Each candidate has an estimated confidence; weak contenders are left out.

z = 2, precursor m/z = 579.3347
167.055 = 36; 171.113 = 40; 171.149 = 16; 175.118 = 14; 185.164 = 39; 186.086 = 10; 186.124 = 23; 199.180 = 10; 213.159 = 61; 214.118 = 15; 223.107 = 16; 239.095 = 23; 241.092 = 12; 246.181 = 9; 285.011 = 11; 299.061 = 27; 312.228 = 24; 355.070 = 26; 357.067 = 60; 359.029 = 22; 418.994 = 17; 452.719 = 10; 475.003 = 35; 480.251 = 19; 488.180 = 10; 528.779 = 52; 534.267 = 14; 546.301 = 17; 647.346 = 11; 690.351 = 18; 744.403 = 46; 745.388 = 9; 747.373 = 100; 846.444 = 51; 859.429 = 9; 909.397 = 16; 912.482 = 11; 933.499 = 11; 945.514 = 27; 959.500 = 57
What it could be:
1. LVVVGGVSANSR | 99%
Mods: none
Calculated monoisotopic mass: 1156.6564 Da
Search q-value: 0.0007
Organism: Aquifex aeolicus
Observed mass: 1156.655 Da
Stretches of unproven order: L1-V2, G6-V7, S8-S11
Peak annotations: 747.373: y8, 213.159: b2, 846.444: y9, 185.164: a2, 945.514: y10, 312.228: b3, 690.351: y7, 214.118: internal-VGG, 534.267: y5, 175.118: y1

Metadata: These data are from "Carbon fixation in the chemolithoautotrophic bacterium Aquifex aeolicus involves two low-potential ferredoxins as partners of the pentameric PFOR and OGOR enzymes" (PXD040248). The sample was taken from Aquifex aeolicus. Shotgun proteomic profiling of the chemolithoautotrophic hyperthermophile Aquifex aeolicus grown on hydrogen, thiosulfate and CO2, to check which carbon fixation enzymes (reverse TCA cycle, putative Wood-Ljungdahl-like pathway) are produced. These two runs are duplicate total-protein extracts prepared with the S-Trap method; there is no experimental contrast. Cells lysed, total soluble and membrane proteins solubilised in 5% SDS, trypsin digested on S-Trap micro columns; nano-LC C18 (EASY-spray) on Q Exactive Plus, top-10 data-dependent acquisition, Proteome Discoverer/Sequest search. The proteins were cleaved with trypsin. MS2 fragmentation method: HCD.